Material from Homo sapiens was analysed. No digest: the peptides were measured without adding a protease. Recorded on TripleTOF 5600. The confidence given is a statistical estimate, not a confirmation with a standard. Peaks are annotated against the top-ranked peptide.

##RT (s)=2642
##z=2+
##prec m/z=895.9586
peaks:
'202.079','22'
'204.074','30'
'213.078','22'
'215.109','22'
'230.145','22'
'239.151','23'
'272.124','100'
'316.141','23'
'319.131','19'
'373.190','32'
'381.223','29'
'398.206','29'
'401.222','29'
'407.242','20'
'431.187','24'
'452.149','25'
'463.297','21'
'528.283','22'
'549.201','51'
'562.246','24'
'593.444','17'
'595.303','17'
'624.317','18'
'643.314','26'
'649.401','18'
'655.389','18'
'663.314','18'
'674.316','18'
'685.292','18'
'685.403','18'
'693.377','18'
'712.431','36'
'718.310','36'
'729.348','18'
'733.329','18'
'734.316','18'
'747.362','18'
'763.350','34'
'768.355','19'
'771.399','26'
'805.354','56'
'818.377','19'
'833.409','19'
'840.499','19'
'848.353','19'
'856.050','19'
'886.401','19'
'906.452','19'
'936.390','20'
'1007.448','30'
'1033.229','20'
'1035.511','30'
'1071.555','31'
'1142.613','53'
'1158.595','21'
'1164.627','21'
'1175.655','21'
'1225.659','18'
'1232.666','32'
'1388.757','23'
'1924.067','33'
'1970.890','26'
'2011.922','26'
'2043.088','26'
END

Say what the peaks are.
215.109 b2 | 272.124 b3 | 431.187 y4 | 729.348 y7 | 833.409 b8 | 1071.555 y10 | 1142.613 y11 | 1158.595 b11-NH3 | 1175.655 b11 | 1232.666 b12 | 1388.757 y13

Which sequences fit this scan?
#1 DVGMFVALTKLGQPDAE 99%